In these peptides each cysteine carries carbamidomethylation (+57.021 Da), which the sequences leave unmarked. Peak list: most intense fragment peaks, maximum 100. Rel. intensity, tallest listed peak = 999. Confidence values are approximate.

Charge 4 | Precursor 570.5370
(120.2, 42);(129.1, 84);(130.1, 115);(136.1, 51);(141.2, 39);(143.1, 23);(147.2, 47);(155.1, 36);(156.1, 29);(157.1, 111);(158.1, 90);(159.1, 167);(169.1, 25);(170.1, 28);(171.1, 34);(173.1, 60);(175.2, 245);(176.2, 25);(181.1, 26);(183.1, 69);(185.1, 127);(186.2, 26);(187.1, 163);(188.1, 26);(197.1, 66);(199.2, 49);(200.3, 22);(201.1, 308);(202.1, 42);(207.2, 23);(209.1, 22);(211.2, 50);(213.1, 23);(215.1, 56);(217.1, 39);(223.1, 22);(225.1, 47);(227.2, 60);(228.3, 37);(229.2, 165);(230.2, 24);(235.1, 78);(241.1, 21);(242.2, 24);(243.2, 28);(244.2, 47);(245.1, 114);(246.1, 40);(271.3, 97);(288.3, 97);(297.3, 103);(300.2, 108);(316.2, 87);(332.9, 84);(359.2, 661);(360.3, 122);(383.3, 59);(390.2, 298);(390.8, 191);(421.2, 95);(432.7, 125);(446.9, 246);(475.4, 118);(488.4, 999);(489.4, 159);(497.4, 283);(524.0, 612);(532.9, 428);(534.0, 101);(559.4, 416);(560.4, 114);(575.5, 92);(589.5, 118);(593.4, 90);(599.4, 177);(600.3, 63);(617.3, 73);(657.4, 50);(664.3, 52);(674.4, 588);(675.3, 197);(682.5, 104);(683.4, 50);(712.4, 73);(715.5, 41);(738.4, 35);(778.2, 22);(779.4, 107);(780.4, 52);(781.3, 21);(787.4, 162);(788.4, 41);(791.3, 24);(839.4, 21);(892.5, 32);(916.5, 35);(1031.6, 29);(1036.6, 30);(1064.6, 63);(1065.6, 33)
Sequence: SRDPHADLTALADELDAEALR (very high, 99%)
Formula: C95H155N29O36 | Mass error: -0.0 ppm | Explained intensity: 63% | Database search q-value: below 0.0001 | Measured neutral mass: 2278.119 Da | Order not shown by the fragments: S1-R2, D3-H5, E18-A19
Peak identities:
| m/z | ion |
|---|---|
| 157.1 | y1-H2O |
| 175.2 | y1 |
| 227.2 | b2-NH3 |
| 244.2 | b2 |
| 271.3 | y2-NH3 |
| 288.3 | y2 |
| 297.3 | b5^2 |
| 332.9 | b6^2 |
| 359.2 | b3 or y3 |
| 390.2 | b7^2 |
| 446.9 | b8^2 |
| 488.4 | y4 |
| 489.4 | y4 isotope |
| 497.4 | b9^2 |
| 524.0 | b10-H2O^2 |
| 532.9 | b10^2 |
| 559.4 | y5 |
| 560.4 | y5 isotope |
| 589.5 | b11^2 |
| 593.4 | b5 |
| 599.4 | y11-H2O^2 |
| 657.4 | y6-NH3 |
| 664.3 | b6 |
| 674.4 | y6 |
| 675.3 | y6 isotope |
| 682.5 | b13^2 |
| 779.4 | b7 |
| 780.4 | b7 isotope |
| 787.4 | y7 |
| 788.4 | y7 isotope |
| 892.5 | b8 |
| 916.5 | y8 |
| 1031.6 | y9 |
| 1064.6 | b10 |
| 1065.6 | b10 isotope |

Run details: Organism: Mycolicibacterium smegmatis. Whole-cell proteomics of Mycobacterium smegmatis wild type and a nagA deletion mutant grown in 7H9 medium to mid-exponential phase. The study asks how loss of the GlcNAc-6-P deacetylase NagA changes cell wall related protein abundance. Experimental condition: material: whole cells; medium: Middlebrook 7H9; time: mid-exponential phase (OD600 0.8); genotype: wild type. The protease used was trypsin. MS instrument: Orbitrap Fusion. Fragments were measured at unit resolution, so match them within 0.5 m/z.